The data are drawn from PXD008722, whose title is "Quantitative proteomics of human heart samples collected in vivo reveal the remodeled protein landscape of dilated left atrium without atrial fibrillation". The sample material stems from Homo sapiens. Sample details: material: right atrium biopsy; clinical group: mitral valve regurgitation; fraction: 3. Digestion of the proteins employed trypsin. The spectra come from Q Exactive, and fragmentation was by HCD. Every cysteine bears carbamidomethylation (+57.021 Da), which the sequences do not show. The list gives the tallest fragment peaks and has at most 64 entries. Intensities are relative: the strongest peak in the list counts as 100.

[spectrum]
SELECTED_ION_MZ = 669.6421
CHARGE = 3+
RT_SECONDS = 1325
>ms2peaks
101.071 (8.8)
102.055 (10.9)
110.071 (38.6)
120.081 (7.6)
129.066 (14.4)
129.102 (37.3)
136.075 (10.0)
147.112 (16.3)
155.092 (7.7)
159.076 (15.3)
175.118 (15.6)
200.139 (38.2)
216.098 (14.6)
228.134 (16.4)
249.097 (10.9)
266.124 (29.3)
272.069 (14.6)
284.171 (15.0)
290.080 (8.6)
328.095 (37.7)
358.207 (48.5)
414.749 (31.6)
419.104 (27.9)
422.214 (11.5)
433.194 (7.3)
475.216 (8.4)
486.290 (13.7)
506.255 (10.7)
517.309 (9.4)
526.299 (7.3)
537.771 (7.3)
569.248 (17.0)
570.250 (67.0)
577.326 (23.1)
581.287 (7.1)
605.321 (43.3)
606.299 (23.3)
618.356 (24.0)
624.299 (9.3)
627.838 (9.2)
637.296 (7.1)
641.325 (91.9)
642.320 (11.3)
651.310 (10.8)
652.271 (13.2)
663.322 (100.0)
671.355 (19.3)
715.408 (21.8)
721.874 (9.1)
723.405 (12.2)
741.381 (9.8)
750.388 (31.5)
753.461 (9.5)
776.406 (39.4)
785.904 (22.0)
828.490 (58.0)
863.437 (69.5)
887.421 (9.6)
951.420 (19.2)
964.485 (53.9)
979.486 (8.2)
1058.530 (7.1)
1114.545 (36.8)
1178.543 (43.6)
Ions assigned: y1 +K (147.11) | y2 +H (284.17) | y4 +LE (526.30) | y6 +KV (753.46) | y11++ (627.84) | y12++ +S (671.36) | y13++ +T (721.87) | y14++ +G (750.39) | y15++ +A (785.90) | b2 +EC (290.08) | y1-H2O (129.10) | y14-H2O++ (741.38) | b2-H2O (272.07) | b3-H2O (419.10) | a1 (102.06) | immonium H (110.07)
Match: ECM(+15.99)AGTSGSEEVKVLEHK 0.99
Modifications: oxidation on M3; Elemental formula: C81H135N23O32S2; Calculated mass: 2005.9085 Da; Share of listed intensity explained: 19%; Backbone bonds with an ion: 10 of 17; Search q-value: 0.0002; Protein match: Kinectin (KTN1, Q86UP2); Protein's organism: Homo sapiens; Order taken from the database: E1-C2, G8-V12, K13-V14, L15-E16
Looks chimeric with: ASSQTSLGGTICR (2+), giving b2 (159.08) | y1 (175.12) | b5 (475.22) | y5 (606.30) | y6 (663.32) | y7 (776.41) | y8 (863.44) | y9 (964.49)